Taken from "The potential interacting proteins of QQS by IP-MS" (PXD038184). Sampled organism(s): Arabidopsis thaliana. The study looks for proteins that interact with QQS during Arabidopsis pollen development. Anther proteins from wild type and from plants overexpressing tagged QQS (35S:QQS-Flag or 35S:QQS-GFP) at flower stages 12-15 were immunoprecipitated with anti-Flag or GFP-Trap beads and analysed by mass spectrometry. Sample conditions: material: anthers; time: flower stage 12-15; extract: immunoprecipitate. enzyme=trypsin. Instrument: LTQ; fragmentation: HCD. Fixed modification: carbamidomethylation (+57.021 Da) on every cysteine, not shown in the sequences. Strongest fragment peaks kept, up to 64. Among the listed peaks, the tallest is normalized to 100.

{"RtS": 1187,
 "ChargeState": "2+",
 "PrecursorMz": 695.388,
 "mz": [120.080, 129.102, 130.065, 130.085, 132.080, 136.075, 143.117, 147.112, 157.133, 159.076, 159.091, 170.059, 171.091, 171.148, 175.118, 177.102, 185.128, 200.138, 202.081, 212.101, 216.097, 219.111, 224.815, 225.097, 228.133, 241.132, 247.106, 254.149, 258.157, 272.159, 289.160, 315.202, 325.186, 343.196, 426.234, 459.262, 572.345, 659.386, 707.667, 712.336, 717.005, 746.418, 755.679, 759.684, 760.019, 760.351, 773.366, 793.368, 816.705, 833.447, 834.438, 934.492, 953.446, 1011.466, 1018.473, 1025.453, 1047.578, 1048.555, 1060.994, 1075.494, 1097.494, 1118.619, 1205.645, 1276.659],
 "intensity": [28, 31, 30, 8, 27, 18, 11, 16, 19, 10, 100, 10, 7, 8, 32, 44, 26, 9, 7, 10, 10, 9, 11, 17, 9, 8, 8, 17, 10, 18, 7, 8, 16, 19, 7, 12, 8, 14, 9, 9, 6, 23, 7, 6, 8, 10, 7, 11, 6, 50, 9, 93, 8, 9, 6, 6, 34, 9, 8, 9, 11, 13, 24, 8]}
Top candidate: IASALTSSSLGINR
Reliability: very strong, 99%
Other possibilities: none
Elemental formula: C58H104N18O21 | Monoisotopic mass: 1388.7623 Da | Bonds covered: 11 of 13 | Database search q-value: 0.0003 | Observed mass: 1388.761 Da | Order not shown by the fragments: I1-A2, G11-I12
Fragment matches:
  934.49 y9
  833.45 y8
  1047.58 y10
  175.12 y1
  185.13 b2
  1205.65 y12
  746.42 y7
  343.20 b4
  157.13 a2
  272.16 b3
  254.15 b3-H2O
  325.19 b4-H2O
  659.39 y6
  1118.62 y11
  459.26 y4
  159.08 internal-AS
  228.13 internal-IN
  200.14 internal-IN-CO
  315.20 a4
  572.35 y5
  289.16 y2